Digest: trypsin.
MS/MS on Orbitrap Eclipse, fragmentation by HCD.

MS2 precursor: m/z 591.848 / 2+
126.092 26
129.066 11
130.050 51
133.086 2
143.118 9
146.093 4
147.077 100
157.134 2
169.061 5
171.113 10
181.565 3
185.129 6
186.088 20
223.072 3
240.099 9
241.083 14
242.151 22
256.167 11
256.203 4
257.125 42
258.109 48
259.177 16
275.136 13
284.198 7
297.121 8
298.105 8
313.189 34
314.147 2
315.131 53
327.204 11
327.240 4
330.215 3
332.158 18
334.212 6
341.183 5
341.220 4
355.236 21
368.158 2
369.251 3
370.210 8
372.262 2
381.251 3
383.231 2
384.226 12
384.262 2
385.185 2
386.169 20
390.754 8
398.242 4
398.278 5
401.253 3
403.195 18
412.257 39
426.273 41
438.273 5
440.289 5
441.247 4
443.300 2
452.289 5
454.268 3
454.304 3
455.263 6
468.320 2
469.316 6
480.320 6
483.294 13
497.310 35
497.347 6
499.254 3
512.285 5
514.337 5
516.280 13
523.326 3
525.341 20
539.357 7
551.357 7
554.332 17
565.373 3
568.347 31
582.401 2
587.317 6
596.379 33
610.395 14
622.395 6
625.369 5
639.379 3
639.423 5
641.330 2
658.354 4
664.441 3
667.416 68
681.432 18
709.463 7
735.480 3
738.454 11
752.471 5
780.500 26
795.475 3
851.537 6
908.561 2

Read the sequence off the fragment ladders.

The 2+ precursor at m/z 591.848 corresponds to a neutral mass of 1181.681 Da.

y series (read from the C-terminus; start 19.018, water plus a proton):
y1 147.077: +128.059 = Q
y2 275.136: +128.059 = Q
y3 332.158: +57.022 = G
y4 403.195: +71.037 = A
y5 516.280: +113.085 = L/I
y6 587.317: +71.037 = A
y7 658.354: +71.037 = A
From the last y ion to the intact peptide (MH+): 524.33 = an unresolved gap

Here is the b series, read from the N-terminus and starting from a proton (1.007):
b2 171.113: +170.106 = maybe A + V, or G + L/I; order not shown
b3 242.151: +71.038 = A
b 412.257: +170.106 = maybe A + V, or G + L/I; order not shown
b 525.341: +113.084 = L/I
b 596.379: +71.038 = A
b 667.416: +71.037 = A
b 780.500: +113.084 = L/I
b 851.537: +71.037 = A
b 908.561: +57.024 = G
From the end of the b ladder to the whole peptide (MH+, less water): 256.12 = a gap consistent with Q + Q

What the steps support is {170.106}A{170.106}LAALAGQQ; they leave the rest open. Mass does not tell L from I, so L stands for either.

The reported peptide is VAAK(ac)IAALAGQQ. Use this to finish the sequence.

170.106 Da is VA, whose residues add up to 170.106.
170.106 Da is K(ac), whose residues add up to 170.106.
The whole peptide comes to 1181.677 Da, against 1181.681 measured.

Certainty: 0.99
Peaks accounted for:
- 147.08: y1 +Q
- 275.14: y2 +Q
- 332.16: y3 +G
- 403.20: y4 +A
- 516.28: y5 +L
- 587.32: y6 +A
- 658.35: y7 +A
- 171.11: b2 +VA
- 242.15: b3 +A
- 412.26: b4 +K(ac)
- 525.34: b5 +I
- 596.38: b6 +A
- 667.42: b7 +A
- 334.21: b7^2
- 780.50: b8 +L
- 390.75: b8^2
- 851.54: b9 +A
- 426.27: b9^2
- 908.56: b10 +G
- 129.07: y1-H2O
- 130.05: y1-NH3
- 257.13: y2-H2O
- 258.11: y2-NH3
- 314.15: y3-H2O
- 315.13: y3-NH3
- 385.19: y4-H2O
- 386.17: y4-NH3
- 499.25: y5-NH3
- 641.33: y7-NH3
- 143.12: a2
- 384.26: a4
- 497.35: a5
- 639.42: a7
- 157.13: IA-CO internal
- 185.13: IA internal
- 186.09: GQ internal
- 256.17: IAA internal
- 256.20: K(ac)I-CO internal
- 284.20: K(ac)I internal
- 313.19: AAK(ac) internal
- 327.20: AALA internal
- 355.24: AK(ac)I internal
- 369.25: IAAL internal
- 370.21: LAGQ internal
- 126.09: immonium K(ac)-NH3